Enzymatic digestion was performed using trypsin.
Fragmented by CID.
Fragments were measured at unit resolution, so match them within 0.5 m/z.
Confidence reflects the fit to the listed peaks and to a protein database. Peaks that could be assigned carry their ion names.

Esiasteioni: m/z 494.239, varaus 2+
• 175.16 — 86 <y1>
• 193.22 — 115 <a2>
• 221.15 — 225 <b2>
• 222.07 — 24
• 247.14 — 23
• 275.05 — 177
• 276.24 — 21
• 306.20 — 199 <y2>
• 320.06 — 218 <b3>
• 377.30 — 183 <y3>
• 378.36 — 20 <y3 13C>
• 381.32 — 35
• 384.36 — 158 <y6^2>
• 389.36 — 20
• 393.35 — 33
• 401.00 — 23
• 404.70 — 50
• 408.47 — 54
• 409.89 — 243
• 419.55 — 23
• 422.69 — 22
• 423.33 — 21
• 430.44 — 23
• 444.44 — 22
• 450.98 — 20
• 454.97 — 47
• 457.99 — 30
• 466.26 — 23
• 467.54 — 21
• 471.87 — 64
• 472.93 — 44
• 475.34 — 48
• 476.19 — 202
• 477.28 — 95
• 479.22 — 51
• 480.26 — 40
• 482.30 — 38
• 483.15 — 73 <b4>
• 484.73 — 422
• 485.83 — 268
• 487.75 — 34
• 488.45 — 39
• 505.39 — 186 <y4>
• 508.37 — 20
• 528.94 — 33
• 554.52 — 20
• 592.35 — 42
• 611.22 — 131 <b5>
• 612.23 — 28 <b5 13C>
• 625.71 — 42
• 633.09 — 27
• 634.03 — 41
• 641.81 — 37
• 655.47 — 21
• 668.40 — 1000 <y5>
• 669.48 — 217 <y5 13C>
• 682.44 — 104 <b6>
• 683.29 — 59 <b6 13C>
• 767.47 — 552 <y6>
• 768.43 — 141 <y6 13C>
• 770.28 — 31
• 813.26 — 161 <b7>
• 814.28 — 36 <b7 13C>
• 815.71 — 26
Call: GYVYQAMR
How sure: confident
Lower-ranked matches: nothing close
PTMs: none
Formula: C44H66N12O12S
Calculated monoisotopic mass: 986.4644 Da
Cleavages seen: 6 of 7
Organism: Butyrivibrio fibrisolvens
Observed mass: 986.463 Da
Residues whose order the peaks leave open: G1-Y2